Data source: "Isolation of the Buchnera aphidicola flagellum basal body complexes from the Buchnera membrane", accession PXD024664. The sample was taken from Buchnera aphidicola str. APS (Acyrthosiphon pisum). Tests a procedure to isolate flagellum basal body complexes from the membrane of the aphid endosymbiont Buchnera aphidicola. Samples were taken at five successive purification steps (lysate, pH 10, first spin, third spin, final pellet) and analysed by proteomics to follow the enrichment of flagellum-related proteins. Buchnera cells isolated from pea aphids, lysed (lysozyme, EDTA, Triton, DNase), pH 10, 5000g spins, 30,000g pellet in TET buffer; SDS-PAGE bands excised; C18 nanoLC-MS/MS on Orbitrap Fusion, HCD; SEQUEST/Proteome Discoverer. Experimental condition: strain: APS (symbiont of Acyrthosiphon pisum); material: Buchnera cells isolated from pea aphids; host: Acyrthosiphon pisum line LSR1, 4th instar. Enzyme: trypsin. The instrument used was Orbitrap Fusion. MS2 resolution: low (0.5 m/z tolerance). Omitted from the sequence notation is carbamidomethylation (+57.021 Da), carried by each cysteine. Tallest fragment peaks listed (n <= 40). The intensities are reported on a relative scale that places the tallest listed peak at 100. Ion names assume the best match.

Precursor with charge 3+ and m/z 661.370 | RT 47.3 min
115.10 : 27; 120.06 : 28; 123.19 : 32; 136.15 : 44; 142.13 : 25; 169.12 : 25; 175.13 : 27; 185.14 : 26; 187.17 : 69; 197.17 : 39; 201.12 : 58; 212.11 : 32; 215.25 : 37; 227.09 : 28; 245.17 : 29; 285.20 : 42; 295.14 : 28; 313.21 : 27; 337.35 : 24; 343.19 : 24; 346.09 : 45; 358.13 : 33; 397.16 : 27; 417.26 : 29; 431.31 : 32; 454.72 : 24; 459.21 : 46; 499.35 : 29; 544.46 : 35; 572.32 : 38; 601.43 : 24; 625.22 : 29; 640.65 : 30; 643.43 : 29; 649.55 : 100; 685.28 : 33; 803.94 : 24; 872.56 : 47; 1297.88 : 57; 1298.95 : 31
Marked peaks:
mz,ion
431.31,y3
544.46,y4
872.56,y7
1297.88,y11
649.55,y11 2+
215.25,b2
459.21,b4
572.32,b5
685.28,b6
343.19,b6 2+
499.35,b9 2+
197.17,b2-H2O
187.17,a2
120.06,Imm-F
1298.95,y11 isotope
Top candidate: LTEDLIPNTINLTIFHK, probability 0.99
PTMs: none
Elemental formula: C91H148N22O27
Monoisotopic mass: 1981.0884 Da
Explained intensity: 46%
Bonds covered: 8 of 16
Neutral mass: 1981.088 Da
Stretches of unproven order: L1-T2, E3-D4, P7-T9, N11-T13, F15-K17